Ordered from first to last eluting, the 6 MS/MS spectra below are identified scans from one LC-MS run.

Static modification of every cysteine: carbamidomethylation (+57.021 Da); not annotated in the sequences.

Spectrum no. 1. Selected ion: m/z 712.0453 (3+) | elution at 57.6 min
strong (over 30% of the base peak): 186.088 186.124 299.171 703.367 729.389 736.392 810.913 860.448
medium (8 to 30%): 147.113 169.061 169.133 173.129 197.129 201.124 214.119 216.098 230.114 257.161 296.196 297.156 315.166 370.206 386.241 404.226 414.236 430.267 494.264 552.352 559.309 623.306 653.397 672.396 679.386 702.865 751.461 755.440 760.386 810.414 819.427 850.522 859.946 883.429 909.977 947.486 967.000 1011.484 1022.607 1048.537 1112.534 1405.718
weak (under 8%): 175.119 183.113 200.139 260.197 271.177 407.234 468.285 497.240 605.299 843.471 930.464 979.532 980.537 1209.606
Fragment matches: y1 +K (147.113), y2 +I (260.197), y3 +M(ox) (407.234), y4 +S (494.264), y5 +E (623.306), y6 +L (736.392), y7 +M(ox) (883.429), y8 +Q (1011.484), y9 +T (1112.534), b2 +AN (186.088), b3 +I (299.171), b4 +A (370.206), b9 (850.522), b11 +TA (1022.607), y4-CH4SO (430.267), y5-CH4SO (559.309), y5-H2O (605.299), y6-CH4SO (672.396), y7-CH4SO (819.427), y8-CH4SO (947.486), y8-H2O 2+ (497.240), y9-CH4SO (1048.537), y17-NH3 2+ (909.977), b2-NH3 (169.061), a3 (271.177), int. PV-CO (169.133), int. VT-CO (173.129), int. VT-H2O (183.113), int. GK (186.124), int. PV (197.129), int. VT (201.124), int. TQ (230.114), int. AGK (257.161), int. PVV (296.196), int. PVVTA (468.285)
Best hit: ANIAGKPVVTATQM(ox)LESM(ox)IK, probability 99%
Mods: oxidation on M14 and oxidation on M18 | Species: Ectocarpus siliculosus

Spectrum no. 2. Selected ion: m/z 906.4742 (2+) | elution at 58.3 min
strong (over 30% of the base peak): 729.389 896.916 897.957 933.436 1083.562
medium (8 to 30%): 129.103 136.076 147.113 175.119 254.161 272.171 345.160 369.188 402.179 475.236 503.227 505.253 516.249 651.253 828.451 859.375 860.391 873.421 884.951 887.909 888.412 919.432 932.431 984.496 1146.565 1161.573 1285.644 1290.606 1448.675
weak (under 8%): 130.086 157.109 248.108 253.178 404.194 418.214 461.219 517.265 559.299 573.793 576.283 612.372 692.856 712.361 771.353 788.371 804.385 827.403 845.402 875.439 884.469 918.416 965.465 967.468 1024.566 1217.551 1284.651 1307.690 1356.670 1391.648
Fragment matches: y1 +R (175.119), y4 +CLG (505.253), y7 +GPE (788.371), y9 +PV (984.496), y10 +V (1083.562), b7 (729.389), b8 +V (828.451), b10 +PV (1024.566), b13 +GPE (1307.690), y1-H2O (157.109), y7-NH3 (771.353), y9-NH3 (967.468), b7-NH3 (712.361), precursor-NH3 2+ (897.957)
Best hit: RTGSIVDVPVGPECLGR, probability 90%
Mods: only the fixed ones | Species: Ectocarpus siliculosus

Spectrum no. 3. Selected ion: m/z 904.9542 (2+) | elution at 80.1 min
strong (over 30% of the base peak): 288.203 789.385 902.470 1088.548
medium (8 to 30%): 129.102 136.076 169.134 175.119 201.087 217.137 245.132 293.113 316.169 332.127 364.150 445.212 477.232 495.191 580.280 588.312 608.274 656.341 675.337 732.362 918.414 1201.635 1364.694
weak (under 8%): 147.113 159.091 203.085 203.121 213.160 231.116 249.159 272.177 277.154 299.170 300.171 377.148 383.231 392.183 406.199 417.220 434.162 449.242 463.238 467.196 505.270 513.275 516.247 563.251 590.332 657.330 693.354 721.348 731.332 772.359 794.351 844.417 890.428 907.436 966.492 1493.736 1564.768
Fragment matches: y1 +R (175.119), y2 +L (288.203), y5 +GQD (588.312), y6 +S (675.337), y7 +G (732.362), y8 +G (789.385), y9 +I (902.470), y10 +W (1088.548), y11 +I (1201.635), y12 +Y (1364.694), y13 +E (1493.736), y14 +A (1564.768), b2 +IM (245.132), b3 +A (316.169), b4 +E (445.212), b5 +Y (608.274), b7 +IW (907.436), y4-H2O (513.275), y6-H2O (657.330), y8-NH3 (772.359), a2 (217.137), a5 (580.280), int. AE (201.087), int. MA (203.085), int. YI-CO (249.159), int. IW-CO (272.177), int. YI (277.154), int. EY (293.113), int. IW (300.171), int. MAE (332.127), int. AEY (364.150), int. EYI (406.199), int. AEYI (477.232), int. MAEY (495.191), Imm-Y (136.076), Imm-W (159.091)
Best hit: IMAEYIWIGGSGQDLR, probability 99%
Mods: none | Species: Ectocarpus siliculosus

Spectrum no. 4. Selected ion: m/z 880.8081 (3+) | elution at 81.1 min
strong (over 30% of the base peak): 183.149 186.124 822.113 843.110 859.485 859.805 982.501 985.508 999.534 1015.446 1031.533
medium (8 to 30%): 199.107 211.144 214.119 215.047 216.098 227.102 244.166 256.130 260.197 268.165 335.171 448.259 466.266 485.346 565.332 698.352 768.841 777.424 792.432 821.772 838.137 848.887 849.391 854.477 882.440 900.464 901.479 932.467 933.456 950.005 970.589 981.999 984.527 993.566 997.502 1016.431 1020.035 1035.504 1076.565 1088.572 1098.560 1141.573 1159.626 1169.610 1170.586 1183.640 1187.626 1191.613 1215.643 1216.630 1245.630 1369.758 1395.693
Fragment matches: y2 +LK (260.197), y16 2+ (932.467), y17 2+ +V (981.999), y18 2+ +V (1031.533), y22 2+ (1215.643), y23 3+ +P (843.110), b2 +LP (211.144), b3 +G (268.165), b5 +PT (466.266), b10 (993.566), b21 2+ (1141.573), y16-CH4SO 2+ (900.464), y17-CH4SO 2+ (950.005), y18-CH4SO 2+ (999.534), y22-CH4SO 2+ (1183.640), b5-H2O (448.259), a2 (183.149), int. GPT (256.130), int. PGPTIV (565.332), y17 2+ M+1 (982.501)
Best hit: LPGPTIVVSELAEM(ox)M(ox)EVRPAEVLK, probability 90%
Mods: oxidation on M14 and oxidation on M15 | Species: Ectocarpus siliculosus

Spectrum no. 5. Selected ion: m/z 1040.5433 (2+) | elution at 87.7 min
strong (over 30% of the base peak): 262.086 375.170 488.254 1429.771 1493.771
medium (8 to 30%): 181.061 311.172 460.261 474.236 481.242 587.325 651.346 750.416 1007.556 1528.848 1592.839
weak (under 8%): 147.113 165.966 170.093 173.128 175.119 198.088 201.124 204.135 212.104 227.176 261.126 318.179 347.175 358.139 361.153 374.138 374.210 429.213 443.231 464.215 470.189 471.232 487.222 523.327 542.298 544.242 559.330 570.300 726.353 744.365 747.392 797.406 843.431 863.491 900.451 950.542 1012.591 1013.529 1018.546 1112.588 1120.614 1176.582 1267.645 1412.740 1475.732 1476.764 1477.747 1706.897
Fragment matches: y1 +K (147.113), y2 +G (204.135), y3 +N (318.179), y4 +Y (481.242), y6 +GI (651.346), y7 +V (750.416), y8 +I (863.491), y9 +S (950.542), y10 +G (1007.556), y14 (1493.771), y14 2+ (747.392), y15 +V (1592.839), b2 +NM(ox) (262.086), b3 +L (375.170), b4 +I (488.254), b5 +V (587.325), y4-NH3 (464.215), y14-CH4SO (1429.771), y15-CH4SO (1528.848), b2-CH4SO (198.088), b3-CH4SO (311.172), b4-NH3 (471.232), b5-CH4SO (523.327), b5-NH3 (570.300), a3 (347.175), a4 (460.261), a5 (559.330), int. SI-CO (173.128), int. SI (201.124), int. LI (227.176), int. M(ox)L (261.126), int. PEM(ox) (374.138), int. M(ox)LI (374.210), int. PEM(ox)I (487.222), int. PEM(ox)IG (544.242)
Best hit: NM(ox)LIVPEM(ox)IGSIVGIYNGK, probability 99%
Mods: oxidation on M2 and oxidation on M8 | Species: Ectocarpus siliculosus

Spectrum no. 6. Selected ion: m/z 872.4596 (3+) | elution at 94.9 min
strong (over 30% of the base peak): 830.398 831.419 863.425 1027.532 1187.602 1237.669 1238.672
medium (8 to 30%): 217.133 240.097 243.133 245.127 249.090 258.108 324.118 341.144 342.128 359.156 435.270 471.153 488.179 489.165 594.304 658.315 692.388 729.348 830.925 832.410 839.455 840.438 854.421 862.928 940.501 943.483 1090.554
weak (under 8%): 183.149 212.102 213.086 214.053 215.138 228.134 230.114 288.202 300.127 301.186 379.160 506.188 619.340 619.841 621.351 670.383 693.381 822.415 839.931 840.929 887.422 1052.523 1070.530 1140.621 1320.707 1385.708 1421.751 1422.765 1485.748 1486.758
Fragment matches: y3 +GPK (301.186), y6 +NQD (658.315), y7 +A (729.348), y8 +T (830.398), y9 +I (943.483), y10 +F (1090.554), y11 +P (1187.602), y11 2+ (594.304), b2 +IE (243.133), b10-H2O (1070.530), a2 (215.138)
Best hit: IELSNLSETTINLPFITANQDGPK, probability 90%
Mods: none | Species: Ectocarpus siliculosus
Apparently also in the isolation window: QETM(ox)PLSTFAWFLR (2+, m/z 871.93): b2 (258.108), y2 (288.202), b3 (359.156), y3 (435.270), b4 (506.188), y4 (621.351), y5 (692.388), y6 (839.455), y7 (940.501), y8 (1027.532), y9 (1140.621), y10 (1237.669), y12 (1485.748)

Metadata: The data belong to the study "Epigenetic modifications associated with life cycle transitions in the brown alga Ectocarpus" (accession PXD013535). Sample: Ectocarpus siliculosus. Experimental condition: strain: Ec32; material: histones from isolated nuclei; extract: acid-extracted histones, SDS-PAGE gel band, protease digest. Digestion: trypsin. The spectra come from Q Exactive HF-X, and fragmentation was by HCD.